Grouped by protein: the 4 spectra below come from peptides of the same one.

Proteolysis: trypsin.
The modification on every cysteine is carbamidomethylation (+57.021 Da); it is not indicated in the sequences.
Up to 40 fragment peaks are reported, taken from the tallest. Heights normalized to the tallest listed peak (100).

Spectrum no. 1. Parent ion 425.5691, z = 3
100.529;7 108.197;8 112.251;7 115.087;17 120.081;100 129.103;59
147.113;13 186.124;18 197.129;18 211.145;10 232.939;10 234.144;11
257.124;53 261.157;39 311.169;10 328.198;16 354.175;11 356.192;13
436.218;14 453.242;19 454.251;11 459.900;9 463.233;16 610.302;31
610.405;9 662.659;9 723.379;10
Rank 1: AANVPVIFAMNK
Confidence: 99%
Marked peaks: [(120.081, "immonium F"), (129.103, "y1-H2O+"), (257.124, "b3+"), (261.157, "y2+"), (610.302, "y5+"), (453.242, "b5+"), (197.129, "int(VP)"), (115.087, "a2+"), (328.198, "a4+"), (463.233, "y4+"), (436.218, "b5-NH3+"), (147.113, "y1+"), (356.192, "b4+"), (723.379, "y6+"), (311.169, "int(NVP)")]

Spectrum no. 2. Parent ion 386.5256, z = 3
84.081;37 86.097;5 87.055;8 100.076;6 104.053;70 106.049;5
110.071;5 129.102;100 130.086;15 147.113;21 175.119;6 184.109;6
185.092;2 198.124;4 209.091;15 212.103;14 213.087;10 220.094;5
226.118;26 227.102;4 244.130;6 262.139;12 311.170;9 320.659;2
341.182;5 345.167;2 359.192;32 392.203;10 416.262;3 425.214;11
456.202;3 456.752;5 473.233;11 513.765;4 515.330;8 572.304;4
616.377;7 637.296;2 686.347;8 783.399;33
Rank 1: MDKPNVNPDK
Confidence: 99%
Marked peaks: [(129.102, "y1-H2O+"), (104.053, "immonium M"), (84.081, "immonium K-NH3"), (783.399, "y7+"), (359.192, "y3+"), (147.113, "y1+"), (130.086, "y1-NH3+"), (212.103, "int(PN)"), (262.139, "y2+"), (425.214, "int(PNVN)"), (473.233, "y4+"), (392.203, "y7++"), (213.087, "int(PD)"), (311.170, "int(PNV)"), (87.055, "immonium N"), (686.347, "y6+"), (244.130, "y2-H2O+"), (184.109, "int(PN-CO)"), (341.182, "y3-H2O+"), (513.765, "y9++"), (572.304, "y5+"), (637.296, "int(PNVNPD)"), (185.092, "int(PD-CO)")]

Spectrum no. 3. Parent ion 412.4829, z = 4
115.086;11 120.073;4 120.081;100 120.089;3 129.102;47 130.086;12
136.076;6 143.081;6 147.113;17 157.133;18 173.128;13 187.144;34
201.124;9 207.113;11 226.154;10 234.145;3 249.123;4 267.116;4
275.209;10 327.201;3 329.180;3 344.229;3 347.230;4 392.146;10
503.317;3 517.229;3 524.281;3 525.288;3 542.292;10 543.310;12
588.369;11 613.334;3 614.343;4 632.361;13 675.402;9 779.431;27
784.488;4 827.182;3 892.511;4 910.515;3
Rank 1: KPTQSAAAIFEDIKK
Confidence: 99%
Marked peaks: [(120.081, "immonium F"), (129.102, "y1-H2O+"), (779.431, "y6+"), (147.113, "y1+"), (632.361, "y5+"), (130.086, "y1-NH3+"), (115.086, "int(AA-CO)"), (275.209, "y2+"), (542.292, "b5+"), (226.154, "b2+"), (392.146, "int(FED)"), (143.081, "int(AA)"), (614.343, "y5-H2O+"), (892.511, "y7+"), (503.317, "y4+"), (327.201, "b3+"), (613.334, "b6+"), (524.281, "b5-H2O+")]

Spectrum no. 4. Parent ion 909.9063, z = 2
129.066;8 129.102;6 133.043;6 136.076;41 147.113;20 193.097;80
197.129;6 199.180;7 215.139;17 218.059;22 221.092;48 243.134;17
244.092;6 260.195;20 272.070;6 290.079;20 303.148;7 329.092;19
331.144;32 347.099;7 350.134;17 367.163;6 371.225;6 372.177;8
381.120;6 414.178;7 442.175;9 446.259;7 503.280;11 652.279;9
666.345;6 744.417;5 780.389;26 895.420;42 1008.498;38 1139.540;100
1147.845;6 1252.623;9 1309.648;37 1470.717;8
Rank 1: GYECGIMLDNYNEIK
Confidence: 99%
Marked peaks: [(1139.540, "y9+"), (193.097, "a2+"), (221.092, "b2+"), (895.420, "y7+"), (136.076, "immonium Y"), (1008.498, "y8+"), (1309.648, "y11+"), (331.144, "int(CGI)"), (780.389, "y6+"), (218.059, "int(CG)"), (290.079, "int(EC)"), (147.113, "y1+"), (260.195, "y2+"), (329.092, "int(ECG-H2O)"), (215.139, "int(EI-CO)"), (350.134, "b3+"), (243.134, "int(EI)"), (503.280, "y4+"), (1252.623, "y10+"), (347.099, "int(ECG)"), (129.102, "y1-H2O+"), (244.092, "int(NE)"), (666.345, "y5+"), (133.043, "immonium C(cam)"), (371.225, "y3-H2O+"), (272.070, "int(EC-H2O)")]

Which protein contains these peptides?
Translation initiation factor IF-2 (infB, P55972, Helicobacter pylori).

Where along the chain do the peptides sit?
KPTQSAAAIFEDIKK (234-248), AANVPVIFAMNK (542-553), MDKPNVNPDK (554-563), GYECGIMLDNYNEIK (913-927).

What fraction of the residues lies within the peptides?
They account for 52 of the protein's 944 residues (6%).